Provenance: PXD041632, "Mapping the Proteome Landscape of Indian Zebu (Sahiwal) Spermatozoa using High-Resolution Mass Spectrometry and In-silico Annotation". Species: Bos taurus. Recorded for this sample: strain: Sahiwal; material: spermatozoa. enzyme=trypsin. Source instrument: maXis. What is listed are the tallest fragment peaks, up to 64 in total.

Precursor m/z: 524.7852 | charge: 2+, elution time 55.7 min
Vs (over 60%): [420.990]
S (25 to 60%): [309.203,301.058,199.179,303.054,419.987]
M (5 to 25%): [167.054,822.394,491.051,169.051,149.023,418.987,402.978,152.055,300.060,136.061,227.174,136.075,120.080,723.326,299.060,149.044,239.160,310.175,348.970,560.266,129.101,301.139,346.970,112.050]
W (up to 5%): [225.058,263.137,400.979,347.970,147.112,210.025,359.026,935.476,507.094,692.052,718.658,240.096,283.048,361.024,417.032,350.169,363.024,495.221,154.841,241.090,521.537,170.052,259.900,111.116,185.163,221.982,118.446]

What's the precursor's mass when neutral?
1047.556 Da, where the mass equals 2 times (m/z − 1.00728).

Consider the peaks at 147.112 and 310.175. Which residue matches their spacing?
A difference of 163.063 is observed; it matches tyrosine (Y), residue mass 163.063.

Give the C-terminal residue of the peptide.
Lysine, K.

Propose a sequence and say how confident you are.
LLVYSYYK
ID confidence: 0.99

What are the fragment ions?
[(129.10, "y1-H2O"), (136.08, "Y immonium"), (147.11, "y1"), (199.18, "a2"), (227.17, "b2"), (310.18, "y2"), (560.27, "y4"), (723.33, "y5"), (822.39, "y6"), (935.48, "y7")]